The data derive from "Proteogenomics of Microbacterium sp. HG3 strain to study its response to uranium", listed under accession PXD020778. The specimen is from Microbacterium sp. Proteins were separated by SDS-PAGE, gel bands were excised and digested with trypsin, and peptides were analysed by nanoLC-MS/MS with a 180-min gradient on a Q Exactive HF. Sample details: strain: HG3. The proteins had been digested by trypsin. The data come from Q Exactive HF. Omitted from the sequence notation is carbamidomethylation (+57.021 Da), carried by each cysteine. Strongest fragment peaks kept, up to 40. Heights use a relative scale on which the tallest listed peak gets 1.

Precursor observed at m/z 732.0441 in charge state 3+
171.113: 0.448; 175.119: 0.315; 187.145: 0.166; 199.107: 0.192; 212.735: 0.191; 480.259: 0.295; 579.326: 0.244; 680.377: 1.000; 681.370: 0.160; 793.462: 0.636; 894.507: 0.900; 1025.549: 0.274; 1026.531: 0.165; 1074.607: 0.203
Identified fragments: [(175.119, "y1+"), (480.259, "y4+"), (579.326, "y5+"), (680.377, "y6+"), (793.462, "y7+"), (894.507, "y8+"), (1025.549, "y9+"), (171.113, "b2+"), (199.107, "PT internal")]
Sequences that fit:
  VAPTGNVETTQAMTLTVYAAR - 0.90
Mods: none; Molecular formula: C94H156N26O32S; Theoretical neutral mass: 2193.1100 Da; Backbone bonds with an ion: 8 of 20; Precursor neutral mass: 2193.110 Da